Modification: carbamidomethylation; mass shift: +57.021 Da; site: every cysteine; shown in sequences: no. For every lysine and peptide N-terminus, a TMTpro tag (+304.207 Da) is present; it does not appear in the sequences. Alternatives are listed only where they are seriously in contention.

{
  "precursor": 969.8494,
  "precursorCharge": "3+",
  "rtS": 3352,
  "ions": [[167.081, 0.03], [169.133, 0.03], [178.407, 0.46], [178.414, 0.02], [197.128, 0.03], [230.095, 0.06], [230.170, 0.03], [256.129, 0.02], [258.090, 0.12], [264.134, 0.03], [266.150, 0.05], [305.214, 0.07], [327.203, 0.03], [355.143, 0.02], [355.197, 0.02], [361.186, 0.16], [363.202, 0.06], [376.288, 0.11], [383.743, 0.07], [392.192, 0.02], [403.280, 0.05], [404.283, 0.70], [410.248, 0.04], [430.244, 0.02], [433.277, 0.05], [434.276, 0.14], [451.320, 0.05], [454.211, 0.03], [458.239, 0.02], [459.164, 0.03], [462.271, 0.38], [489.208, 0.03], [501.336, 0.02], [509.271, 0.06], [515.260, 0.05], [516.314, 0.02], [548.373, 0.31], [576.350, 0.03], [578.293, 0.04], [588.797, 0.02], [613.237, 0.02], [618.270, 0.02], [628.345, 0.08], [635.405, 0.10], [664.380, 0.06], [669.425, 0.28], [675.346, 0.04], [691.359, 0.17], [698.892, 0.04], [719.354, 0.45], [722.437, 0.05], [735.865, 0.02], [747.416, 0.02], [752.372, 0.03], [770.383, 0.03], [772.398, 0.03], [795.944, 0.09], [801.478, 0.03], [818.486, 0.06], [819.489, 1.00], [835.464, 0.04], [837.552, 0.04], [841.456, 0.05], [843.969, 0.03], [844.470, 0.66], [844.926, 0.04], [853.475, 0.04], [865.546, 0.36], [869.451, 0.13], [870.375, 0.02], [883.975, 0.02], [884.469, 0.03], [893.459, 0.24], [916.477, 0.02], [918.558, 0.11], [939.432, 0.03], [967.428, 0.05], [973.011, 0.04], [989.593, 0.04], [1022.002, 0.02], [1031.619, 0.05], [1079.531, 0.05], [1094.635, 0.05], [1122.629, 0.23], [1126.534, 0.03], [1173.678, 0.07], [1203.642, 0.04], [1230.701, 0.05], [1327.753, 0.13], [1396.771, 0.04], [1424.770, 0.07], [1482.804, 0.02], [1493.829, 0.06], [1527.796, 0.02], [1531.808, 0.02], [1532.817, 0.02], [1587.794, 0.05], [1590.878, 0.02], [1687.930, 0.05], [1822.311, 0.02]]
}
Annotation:
169.133 → internal PV-CO
197.128 → internal PV
230.095 → internal PC-CO
256.129 → internal PSA
258.090 → internal PC
266.150 → internal PPA
305.214 → intact tag
355.143 → internal PCP
355.197 → internal PSAV
363.202 → internal PPAP
376.288 → a1
404.283 → b1
410.248 → y5²⁺
451.320 → y1
454.211 → internal PVPC
459.164 → internal PPPS(ph)
462.271 → internal PPAPV
501.336 → b2
509.271 → internal PGPSAV
548.373 → y2
613.237 → internal PPPS(ph)PG
635.405 → y3
664.380 → y11²⁺
669.425 → b4
698.892 → y12-H3PO4²⁺
722.437 → y4
747.416 → y13-H3PO4²⁺
795.944 → y14-H3PO4²⁺
801.478 → y5-H2O
819.489 → y5
837.552 → a6
844.470 → y15-H3PO4²⁺
844.926 → y14²⁺
865.546 → b6
893.459 → y15²⁺
918.558 → y6
973.011 → y17-H3PO4²⁺
989.593 → y7
1022.002 → y17²⁺
1094.635 → a8
1122.629 → b8
1173.678 → y9
1203.642 → y22-H3PO4²⁺
1230.701 → y10
1327.753 → y11
1396.771 → y12-H3PO4
1482.804 → b12-H3PO4
1493.829 → y13-H3PO4
1590.878 → y14-H3PO4
1687.930 → y15-H3PO4
Likeliest peptide: VPPAPVPCPPPS(ph)PGPSAVPSSPK [very strong, 99%]
Elemental formula: C117[13C]14H210N27[15N]4O38PS | Precursor error: +0.0 ppm | Backbone bonds with an ion: 16 of 22 | Protein match: BAG family molecular chaperone regulator 3 (BAG3, O95817) | Organism: Homo sapiens | Neutral mass: 2906.526 Da

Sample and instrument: The sample was sourced from Homo sapiens. Sample conditions: strain: HCT116; material: cell lysate; extract: soluble fraction after 48-58 °C heat gradient; multiplexed treatments: water control, O-acetyl-ADP-ribose, ADP-ribose, nicotinamide, NAD, AMP (1 mM each). Protease used: trypsin. Acquisition details: instrument Orbitrap Fusion Lumos, fragmentation HCD.